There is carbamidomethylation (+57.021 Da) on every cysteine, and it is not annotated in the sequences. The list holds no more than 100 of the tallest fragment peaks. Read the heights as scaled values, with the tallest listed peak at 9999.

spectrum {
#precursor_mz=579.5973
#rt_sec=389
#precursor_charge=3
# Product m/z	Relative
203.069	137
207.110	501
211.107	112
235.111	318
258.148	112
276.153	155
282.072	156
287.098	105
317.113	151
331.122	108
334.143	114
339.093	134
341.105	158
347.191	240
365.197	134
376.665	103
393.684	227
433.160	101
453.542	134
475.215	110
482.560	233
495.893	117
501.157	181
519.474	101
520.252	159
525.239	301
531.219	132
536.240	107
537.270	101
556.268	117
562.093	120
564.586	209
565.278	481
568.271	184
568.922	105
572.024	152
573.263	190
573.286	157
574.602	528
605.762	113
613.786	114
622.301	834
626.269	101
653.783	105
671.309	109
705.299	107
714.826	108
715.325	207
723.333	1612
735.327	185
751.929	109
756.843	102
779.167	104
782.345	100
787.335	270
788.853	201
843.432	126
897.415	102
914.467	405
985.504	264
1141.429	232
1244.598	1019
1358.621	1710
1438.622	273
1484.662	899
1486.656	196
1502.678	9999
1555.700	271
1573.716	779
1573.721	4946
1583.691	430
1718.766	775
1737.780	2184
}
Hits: {"YAGSDNGSAANRPEAEK": "very high"}
Modified residues: none
Calculated monoisotopic mass: 1735.7762 Da
Explained intensity: 67%
Bonds covered: 13 of 16
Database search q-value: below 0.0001
Protein: Lipolytic protein G-D-S-L family (Amuc_0455, B2UNI1)
Ions assigned: 1502.678 is y_15 | 1573.721 is y_16 | 1358.621 is y_13 | 723.333 is y_14^2+ | 1484.662 is y_15-H2O | 622.301 is y_12^2+ | 207.110 is a_2 | 565.278 is y_11^2+ | 914.467 is y_8 | 235.111 is b_2 | 1555.700 is y_16-H2O | 787.335 is b_16-NH3^2+ | 985.504 is y_9 | 347.191 is y_3 | 482.560 is y_14^3+ | 573.286 is y_5 | 276.153 is y_2 | 365.197 is y_6^2+ | 843.432 is y_7 | 556.268 is y_5-NH3 | 613.786 is y_12-NH3^2+ | 258.148 is y_2-H2O | 671.309 is y_13-NH3^2+ | 331.122 is int AGSD | 714.826 is y_14-NH3^2+ | 287.098 is int DNG

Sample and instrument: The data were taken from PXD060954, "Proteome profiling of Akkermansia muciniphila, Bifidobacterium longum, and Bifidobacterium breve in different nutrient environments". Biological source: Akkermansia muciniphila ATCC BAA-835. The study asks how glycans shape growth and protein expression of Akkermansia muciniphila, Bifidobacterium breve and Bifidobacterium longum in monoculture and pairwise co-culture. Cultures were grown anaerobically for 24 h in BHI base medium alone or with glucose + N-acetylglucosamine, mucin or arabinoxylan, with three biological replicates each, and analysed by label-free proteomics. Sample details: strain: ATCC BAA-835; treatment: monoculture; medium: BHI base medium; material: cell pellet; time: 24 h. Cleavage enzyme: trypsin. The spectra were recorded on timsTOF Pro.